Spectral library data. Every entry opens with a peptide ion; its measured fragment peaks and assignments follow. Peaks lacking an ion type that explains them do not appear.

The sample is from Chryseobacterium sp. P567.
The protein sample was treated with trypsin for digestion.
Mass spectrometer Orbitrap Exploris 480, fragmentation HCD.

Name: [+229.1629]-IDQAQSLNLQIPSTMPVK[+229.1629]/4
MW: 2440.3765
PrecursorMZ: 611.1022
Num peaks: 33
167.081 8 internal-PS-H2O
169.133 12 internal-PV-CO
183.149 10 internal-IP-CO
185.092 5 internal-PS
197.128 7 internal-PV
200.139 5 internal-LN-CO
211.144 6 internal-IP
214.155 4 internal-LQ-CO
228.134 11 internal-LN
230.170 21 tag ion
242.150 8 internal-LQ
268.129 19 internal-PST-H2O
286.139 7 internal-PST
286.702 28 y3²⁺
315.166 5 internal-SLN
356.192 10 internal-NLQ
376.275 53 y1
458.281 13 b2
475.344 22 y2
572.396 100 y3
586.339 27 b3
606.843 15 parent-NH3⁴⁺
629.379 4 a4
657.376 21 b4
703.439 6 y4
785.435 21 b5
854.456 11 b6-H2O
872.463 17 b6
985.545 8 b7
988.566 15 y7
1099.593 9 b8
1212.675 5 b9
1340.740 7 b10
ID confidence: 99%

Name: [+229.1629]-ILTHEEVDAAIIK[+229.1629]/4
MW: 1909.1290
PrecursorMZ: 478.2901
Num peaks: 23
110.071 18 Imm-H
229.118 2 internal-EV
230.170 14 tag ion
245.183 4 y2²⁺
343.254 3 b1
347.726 12 b4²⁺
376.275 81 y1
412.247 29 b5²⁺
456.338 2 b2
467.763 2 b6-H2O²⁺
489.359 62 y2
517.296 2 b7-H2O²⁺
526.303 16 b7²⁺
557.386 10 b3
574.811 8 b8-H2O²⁺
583.816 100 b8²⁺
602.443 8 y3
610.330 4 b9-H2O²⁺
619.334 35 b9²⁺
654.853 7 b10²⁺
694.445 9 b4
823.485 4 b5
952.531 2 b6
ID confidence: 99%

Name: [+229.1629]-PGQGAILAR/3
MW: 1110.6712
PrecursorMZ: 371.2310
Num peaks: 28
157.134 13 internal-AI-CO
158.092 10 y1-NH3
175.119 53 y1
185.128 8 internal-AI
199.181 8 internal-IL-CO
227.175 5 internal-IL
229.130 17 y2-NH3
230.170 44 tag ion
236.666 4 y4²⁺
242.150 6 internal-GAI
246.156 34 y2
342.216 9 y3-NH3
356.250 4 a2
359.240 100 y3
384.244 51 b2
472.324 68 y4
484.308 9 a3
512.303 25 b3
541.329 7 a4
543.362 13 y5
552.298 15 b4-NH3
569.325 74 b4
600.383 29 y6
612.366 20 a5
623.335 22 b5-NH3
640.361 35 b5
725.454 3 a6
753.443 3 b6
ID confidence: 99%